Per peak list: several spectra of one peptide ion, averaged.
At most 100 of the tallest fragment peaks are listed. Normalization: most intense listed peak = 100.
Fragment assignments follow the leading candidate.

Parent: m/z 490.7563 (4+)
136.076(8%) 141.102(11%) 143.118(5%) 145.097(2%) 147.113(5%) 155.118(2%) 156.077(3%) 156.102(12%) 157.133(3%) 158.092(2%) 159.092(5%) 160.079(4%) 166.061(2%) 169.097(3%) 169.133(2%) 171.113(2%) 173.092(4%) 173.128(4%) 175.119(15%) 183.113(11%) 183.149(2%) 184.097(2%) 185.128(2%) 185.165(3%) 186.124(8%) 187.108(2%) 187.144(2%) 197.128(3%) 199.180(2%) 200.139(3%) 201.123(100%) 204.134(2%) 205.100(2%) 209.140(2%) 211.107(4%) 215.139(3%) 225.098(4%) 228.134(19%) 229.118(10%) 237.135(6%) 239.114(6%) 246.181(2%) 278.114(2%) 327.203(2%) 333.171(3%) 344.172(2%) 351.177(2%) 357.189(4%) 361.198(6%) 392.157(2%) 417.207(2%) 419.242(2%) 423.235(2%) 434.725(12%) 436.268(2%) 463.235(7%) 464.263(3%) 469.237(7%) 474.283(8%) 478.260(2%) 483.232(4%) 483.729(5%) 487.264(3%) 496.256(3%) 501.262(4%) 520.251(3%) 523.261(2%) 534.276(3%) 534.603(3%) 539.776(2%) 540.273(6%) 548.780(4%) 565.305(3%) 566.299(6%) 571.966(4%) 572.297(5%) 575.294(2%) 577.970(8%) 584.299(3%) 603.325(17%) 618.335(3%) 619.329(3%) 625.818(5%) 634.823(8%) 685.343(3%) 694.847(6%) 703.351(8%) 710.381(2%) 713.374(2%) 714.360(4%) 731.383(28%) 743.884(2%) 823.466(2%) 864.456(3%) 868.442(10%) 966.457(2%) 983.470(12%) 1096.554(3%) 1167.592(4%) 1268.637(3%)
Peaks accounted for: 175.119 [y(1)], 361.198 [y(2)], 474.283 [y(3)], 603.325 [y(4)], 731.383 [y(5)], 868.442 [y(6)], 434.725 [y(6)++], 983.470 [y(7)], 1096.554 [y(8)], 548.780 [y(8)++], 1167.592 [y(9)], 584.299 [y(9)++], 1268.637 [y(10)], 634.823 [y(10)++], 703.351 [y(11)++], 469.237 [y(11)+++], 540.273 [y(13)+++], 577.970 [y(14)+++], 229.118 [b(2)], 864.456 [b(8)], 158.092 [y(1)-NH3], 344.172 [y(2)-NH3], 713.374 [y(5)-H2O], 714.360 [y(5)-NH3], 357.189 [y(5)-H2O++], 483.232 [y(7)-H2O++], 483.729 [y(7)-NH3++], 539.776 [y(8)-H2O++], 575.294 [y(9)-H2O++], 625.818 [y(10)-H2O++], 211.107 [b(2)-H2O], 201.123 [a(2)], 145.097 [TA-CO internal], 157.133 [AI-CO internal], 173.092 [TA internal], 185.128 [AI internal], 200.139 [LN-CO internal], 209.140 [VH-CO internal], 228.134 [LN internal], 237.135 [VH internal], 239.114 [HT internal], 327.203 [LNV internal], 351.177 [NVH internal], 423.235 [HTAI internal], 464.263 [LNVH internal], 159.092 [imm(W)]
Best match: DILNVHTAIN[+0.9840]HQEIWR (prob. 99%)
Formula: C87H134N26O26 | Theoretical neutral mass: 1958.9963 Da | Cleavages seen: 13 of 15 | Species: Escherichia coli

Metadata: The material is from Escherichia coli. Which fragmentation method? HCD.